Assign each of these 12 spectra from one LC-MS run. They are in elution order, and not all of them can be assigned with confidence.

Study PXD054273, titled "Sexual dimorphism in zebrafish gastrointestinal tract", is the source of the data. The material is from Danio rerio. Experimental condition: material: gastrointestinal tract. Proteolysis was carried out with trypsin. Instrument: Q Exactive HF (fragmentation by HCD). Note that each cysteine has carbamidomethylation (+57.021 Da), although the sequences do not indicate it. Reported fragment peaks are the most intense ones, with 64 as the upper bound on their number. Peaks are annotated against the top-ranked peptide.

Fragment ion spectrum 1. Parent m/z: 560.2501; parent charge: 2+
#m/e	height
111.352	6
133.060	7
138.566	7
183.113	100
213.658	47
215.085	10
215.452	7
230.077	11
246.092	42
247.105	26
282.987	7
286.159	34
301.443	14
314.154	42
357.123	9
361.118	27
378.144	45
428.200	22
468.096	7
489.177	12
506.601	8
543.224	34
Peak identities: b3 at 361.118, b5 at 489.177, b2 at 230.077
Ranked matches: {"DNMGAMEPVR": "highly likely"}

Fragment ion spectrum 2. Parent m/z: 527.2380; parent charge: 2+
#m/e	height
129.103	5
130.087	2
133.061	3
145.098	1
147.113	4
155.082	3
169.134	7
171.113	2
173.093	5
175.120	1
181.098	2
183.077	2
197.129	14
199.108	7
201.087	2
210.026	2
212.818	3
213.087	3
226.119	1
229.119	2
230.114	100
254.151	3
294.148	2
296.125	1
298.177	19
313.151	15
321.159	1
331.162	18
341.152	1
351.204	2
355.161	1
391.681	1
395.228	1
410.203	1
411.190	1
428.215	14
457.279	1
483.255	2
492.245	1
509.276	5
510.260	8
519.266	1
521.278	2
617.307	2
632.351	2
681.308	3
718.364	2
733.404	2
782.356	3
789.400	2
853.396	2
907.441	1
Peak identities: y1-H2O at 129.103, a2 at 173.093, y1 at 147.113, y5 at 681.308, y6 at 782.356, b2 at 201.087, y4 at 521.278, y2 at 294.148, y7 at 853.396, y5-CH4SO at 617.307, y1-NH3 at 130.087, b2-H2O at 183.077, b4-H2O at 355.161, y6^2+ at 391.681, y4-CH4SO at 457.279
Ranked matches: {"EAATCNLM(ox)K": "highly likely"}

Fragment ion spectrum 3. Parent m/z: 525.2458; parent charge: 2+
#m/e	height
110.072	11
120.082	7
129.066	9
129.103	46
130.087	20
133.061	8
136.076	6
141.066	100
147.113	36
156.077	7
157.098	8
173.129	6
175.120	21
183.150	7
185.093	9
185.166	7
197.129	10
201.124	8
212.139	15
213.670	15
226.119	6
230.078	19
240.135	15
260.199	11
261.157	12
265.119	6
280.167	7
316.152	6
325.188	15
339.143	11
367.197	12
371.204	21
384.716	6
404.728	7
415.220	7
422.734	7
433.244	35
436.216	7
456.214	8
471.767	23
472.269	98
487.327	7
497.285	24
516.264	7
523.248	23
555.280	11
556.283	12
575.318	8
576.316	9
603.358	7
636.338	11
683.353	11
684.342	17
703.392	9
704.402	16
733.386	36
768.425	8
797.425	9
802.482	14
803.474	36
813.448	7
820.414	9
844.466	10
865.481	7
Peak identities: y7 at 733.386, y5 at 523.248, y1 at 175.120, b2 at 230.078, y7^2+ at 367.197, y6 at 636.338, y8 at 820.414, y4 at 436.216
Ranked matches: {"DNSPLSSSSR": "highly likely"}

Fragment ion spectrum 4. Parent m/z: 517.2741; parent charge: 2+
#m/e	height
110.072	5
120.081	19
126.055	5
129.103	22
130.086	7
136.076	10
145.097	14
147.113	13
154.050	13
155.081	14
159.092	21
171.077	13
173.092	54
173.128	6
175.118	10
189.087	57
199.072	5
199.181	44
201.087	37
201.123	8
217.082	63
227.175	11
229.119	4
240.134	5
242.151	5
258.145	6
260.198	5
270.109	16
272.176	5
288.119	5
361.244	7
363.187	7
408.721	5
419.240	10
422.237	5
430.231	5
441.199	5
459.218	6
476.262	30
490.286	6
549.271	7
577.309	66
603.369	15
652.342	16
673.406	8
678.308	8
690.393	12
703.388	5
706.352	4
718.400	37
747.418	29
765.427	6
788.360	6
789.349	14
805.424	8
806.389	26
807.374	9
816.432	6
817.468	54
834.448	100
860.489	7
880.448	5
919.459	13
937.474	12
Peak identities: b2 at 217.082, a2 at 189.087, y7 at 817.468, y6 at 718.400, y1-H2O at 129.103, y5 at 603.369, y1 at 147.113, y1-NH3 at 130.086, y3 at 361.244, y4 at 490.286, y2 at 260.198, b2-H2O at 199.072
Ranked matches: {"SEVDLETIK": "almost certain"}

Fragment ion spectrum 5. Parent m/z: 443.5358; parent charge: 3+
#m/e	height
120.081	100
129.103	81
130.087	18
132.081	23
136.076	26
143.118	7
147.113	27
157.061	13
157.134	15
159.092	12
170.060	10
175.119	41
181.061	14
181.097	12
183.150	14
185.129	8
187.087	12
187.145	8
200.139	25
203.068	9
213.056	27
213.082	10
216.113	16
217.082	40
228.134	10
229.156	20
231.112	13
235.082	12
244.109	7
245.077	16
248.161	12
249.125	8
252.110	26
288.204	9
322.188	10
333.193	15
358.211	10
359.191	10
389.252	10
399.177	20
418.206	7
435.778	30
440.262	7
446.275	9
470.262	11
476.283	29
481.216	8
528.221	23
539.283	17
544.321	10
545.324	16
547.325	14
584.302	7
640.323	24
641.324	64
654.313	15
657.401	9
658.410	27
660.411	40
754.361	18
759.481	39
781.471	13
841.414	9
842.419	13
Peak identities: Imm-F at 120.081, y1-H2O at 129.103, y1 at 147.113, Imm-Y at 136.076, b2 at 252.110, b4 at 528.221, b3 at 399.177, y1-NH3 at 130.087, y4 at 539.283, y5 at 654.313, y2 at 248.161, b2-NH3 at 235.082, y3-NH3 at 359.191, y3-H2O at 358.211
Ranked matches: {"NHFEFDYQTK": "almost certain"}

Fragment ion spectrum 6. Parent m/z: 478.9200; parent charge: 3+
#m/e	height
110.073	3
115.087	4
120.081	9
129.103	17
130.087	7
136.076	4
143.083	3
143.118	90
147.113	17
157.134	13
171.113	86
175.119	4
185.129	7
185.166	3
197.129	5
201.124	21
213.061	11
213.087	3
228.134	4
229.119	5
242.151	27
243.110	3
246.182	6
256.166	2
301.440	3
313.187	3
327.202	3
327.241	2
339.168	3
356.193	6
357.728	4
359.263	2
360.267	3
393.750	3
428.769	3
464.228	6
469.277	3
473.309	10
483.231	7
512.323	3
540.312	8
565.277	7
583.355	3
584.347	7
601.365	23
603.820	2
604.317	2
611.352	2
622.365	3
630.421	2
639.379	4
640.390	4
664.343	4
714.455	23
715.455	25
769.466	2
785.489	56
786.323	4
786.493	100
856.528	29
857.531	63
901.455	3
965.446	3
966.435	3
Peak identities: a2 at 201.124, y9^2+ at 483.231, y5 at 565.277, y4 at 464.228, b2 at 229.119, y1 at 175.119, y6 at 664.343, y9 at 965.446, y9-CH4SO at 901.455, y11^2+ iso1 at 604.317, y11^2+ at 603.820
Ranked matches: {"DLLKPGM(ox)VTGMTR": "highly likely"}

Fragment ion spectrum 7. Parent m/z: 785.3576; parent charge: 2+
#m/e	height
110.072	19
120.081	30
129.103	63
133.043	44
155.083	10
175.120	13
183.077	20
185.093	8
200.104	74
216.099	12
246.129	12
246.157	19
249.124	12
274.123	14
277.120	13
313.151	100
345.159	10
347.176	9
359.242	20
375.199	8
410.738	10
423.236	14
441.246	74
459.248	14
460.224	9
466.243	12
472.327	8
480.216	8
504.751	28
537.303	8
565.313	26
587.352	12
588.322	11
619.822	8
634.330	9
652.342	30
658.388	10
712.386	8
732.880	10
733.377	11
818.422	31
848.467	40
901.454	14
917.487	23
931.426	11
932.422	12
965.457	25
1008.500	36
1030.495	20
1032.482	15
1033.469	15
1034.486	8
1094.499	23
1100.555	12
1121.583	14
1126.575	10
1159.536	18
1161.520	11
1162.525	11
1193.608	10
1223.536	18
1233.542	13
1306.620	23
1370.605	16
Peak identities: b2 at 200.104, Imm-C(cam) at 133.043, y7 at 818.422, Imm-F at 120.081, y8 at 965.457, y11-CH4SO at 1306.620, y9 at 1094.499, y3 at 359.242, y9-CH4SO at 1030.495, b2-NH3 at 183.077, y2 at 246.157, y10-CH4SO at 1159.536, y10 at 1223.536, y11 at 1370.605, y8-CH4SO at 901.454, y1 at 175.120, y5 at 587.352, y6 at 658.388, b3 at 347.176, y4 at 472.327
Ranked matches: {"AQFEEM(ox)CADILAR": "almost certain"}

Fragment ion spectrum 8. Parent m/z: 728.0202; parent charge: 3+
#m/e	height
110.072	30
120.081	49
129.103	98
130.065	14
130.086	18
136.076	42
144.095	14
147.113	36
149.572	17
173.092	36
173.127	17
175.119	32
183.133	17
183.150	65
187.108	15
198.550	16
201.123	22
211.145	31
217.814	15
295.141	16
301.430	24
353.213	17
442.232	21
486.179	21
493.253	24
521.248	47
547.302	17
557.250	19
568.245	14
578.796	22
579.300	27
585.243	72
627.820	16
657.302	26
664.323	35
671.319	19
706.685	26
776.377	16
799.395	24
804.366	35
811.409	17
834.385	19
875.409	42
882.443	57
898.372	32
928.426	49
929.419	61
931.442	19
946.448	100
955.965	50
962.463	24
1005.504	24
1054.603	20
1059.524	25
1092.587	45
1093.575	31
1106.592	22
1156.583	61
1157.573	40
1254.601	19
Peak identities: y8 at 946.448, b6 at 585.243, y8-NH3 at 929.419, y10 at 1156.583, y8-CH4SO at 882.443, y8-H2O at 928.426, Imm-F at 120.081, b6-CH4SO at 521.248, y10-CH4SO at 1092.587, y7 at 875.409, y6 at 804.366, y1 at 175.119, b9 at 898.372, Imm-H at 110.072, y10^2+ iso1 at 579.300, p-CH4SO^3+ at 706.685, y5 at 657.302, y9 at 1059.524, y14^2+ at 799.395, b10-CH4SO at 962.463, y10^2+ at 578.796, PTDK internal at 442.232, b5 at 486.179, a6 at 557.250, y7-CH4SO at 811.409
Ranked matches: {"GSGHM(ox)VPTDKPIAAFTM(ox)FSR": "almost certain"}

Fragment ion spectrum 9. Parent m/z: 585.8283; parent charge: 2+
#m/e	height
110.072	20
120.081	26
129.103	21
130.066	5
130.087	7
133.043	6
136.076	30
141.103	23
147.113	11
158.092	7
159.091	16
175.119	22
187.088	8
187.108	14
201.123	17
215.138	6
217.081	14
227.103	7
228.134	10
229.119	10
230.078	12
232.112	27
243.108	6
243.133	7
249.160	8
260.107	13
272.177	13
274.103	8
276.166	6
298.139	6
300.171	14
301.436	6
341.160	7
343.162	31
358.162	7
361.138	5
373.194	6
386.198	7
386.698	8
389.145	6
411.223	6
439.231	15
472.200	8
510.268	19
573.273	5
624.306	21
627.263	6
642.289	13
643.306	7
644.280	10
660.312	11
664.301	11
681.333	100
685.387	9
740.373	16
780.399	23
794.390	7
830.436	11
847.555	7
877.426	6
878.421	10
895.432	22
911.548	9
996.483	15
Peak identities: a2 at 232.112, y1 at 175.119, Imm-H at 110.072, b2 at 260.107, y7 at 911.548, y5 at 685.387, y7-CH4SO at 847.555, y1-NH3 at 158.092, b3 at 373.194, a1 at 133.043
Ranked matches: {"CVLIM(ox)LLHR": "highly likely"}
Probably mixed in: LWSDASVTDVGNAYTR [z=3] - y2 at 276.166, b2 at 300.171, y3 at 439.231, y4 at 510.268, y5 at 624.306, y6 at 681.333, y7 at 780.399, y8 at 895.432

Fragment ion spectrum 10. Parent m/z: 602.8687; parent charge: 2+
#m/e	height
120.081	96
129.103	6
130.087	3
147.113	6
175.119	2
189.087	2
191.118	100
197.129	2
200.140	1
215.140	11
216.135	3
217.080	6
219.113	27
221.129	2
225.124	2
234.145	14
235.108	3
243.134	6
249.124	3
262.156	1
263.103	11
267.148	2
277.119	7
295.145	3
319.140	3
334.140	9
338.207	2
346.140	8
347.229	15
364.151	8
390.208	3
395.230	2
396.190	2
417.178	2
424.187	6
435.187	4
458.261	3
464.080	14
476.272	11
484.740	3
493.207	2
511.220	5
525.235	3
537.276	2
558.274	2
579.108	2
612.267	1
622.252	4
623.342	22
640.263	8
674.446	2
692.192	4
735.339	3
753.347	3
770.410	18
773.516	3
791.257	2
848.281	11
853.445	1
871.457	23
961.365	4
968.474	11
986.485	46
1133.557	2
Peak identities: Imm-F at 120.081, y1-H2O at 129.103, y1 at 147.113, y1-NH3 at 130.087, y7 at 773.516, b3 at 319.140, y6 at 674.446
Ranked matches: {"FGNLVSTIILK": "more likely than not", "VFIKQLEISK": "less likely"}

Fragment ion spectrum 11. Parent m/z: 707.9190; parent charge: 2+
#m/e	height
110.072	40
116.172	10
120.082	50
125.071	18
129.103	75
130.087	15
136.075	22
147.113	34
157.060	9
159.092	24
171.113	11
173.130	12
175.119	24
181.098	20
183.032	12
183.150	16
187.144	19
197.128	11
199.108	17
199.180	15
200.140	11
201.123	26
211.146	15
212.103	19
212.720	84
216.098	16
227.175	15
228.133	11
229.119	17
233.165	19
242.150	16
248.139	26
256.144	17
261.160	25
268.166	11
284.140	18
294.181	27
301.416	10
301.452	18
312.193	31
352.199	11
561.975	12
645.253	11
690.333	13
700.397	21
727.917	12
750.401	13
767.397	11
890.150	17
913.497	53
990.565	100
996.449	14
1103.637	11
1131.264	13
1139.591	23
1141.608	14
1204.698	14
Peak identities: y10 at 990.565, y1-H2O at 129.103, Imm-F at 120.082, y1 at 147.113, b3 at 312.193, b3-H2O at 294.181, y3 at 261.160, a2 at 183.150, b2 at 211.146, y1-NH3 at 130.087, y12 at 1204.698, LGG internal at 228.133
Ranked matches: {"IPTLPVVSFSLGGK": "highly likely"}

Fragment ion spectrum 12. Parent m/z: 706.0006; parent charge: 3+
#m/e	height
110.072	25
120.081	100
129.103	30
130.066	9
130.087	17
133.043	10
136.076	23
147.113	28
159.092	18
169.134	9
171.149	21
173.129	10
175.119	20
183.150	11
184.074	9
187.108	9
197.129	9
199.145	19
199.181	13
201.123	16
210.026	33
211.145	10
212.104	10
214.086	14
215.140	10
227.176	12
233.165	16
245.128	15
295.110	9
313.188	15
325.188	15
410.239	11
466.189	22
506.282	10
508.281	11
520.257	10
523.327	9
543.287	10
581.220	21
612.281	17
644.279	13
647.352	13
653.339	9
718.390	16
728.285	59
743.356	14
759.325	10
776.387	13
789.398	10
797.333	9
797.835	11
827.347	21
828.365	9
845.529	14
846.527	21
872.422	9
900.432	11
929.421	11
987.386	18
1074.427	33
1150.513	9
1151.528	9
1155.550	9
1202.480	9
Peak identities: Imm-F at 120.081, y5 at 728.285, y8 at 1074.427, y3 at 466.189, y4 at 581.220, y6 at 827.347, a2 at 171.149, y1 at 175.119, b2 at 199.145, y7 at 987.386, NPL internal at 325.188, b3 at 313.188, b4 at 410.239, y12^2+ iso1 at 797.835, Imm-C(cam) at 133.043, PFFQ internal at 520.257, y12^2+ at 797.333, y9 at 1202.480, b5 at 523.327
Ranked matches: {"VVNPLPFFQSCVFDMCR": "almost certain"}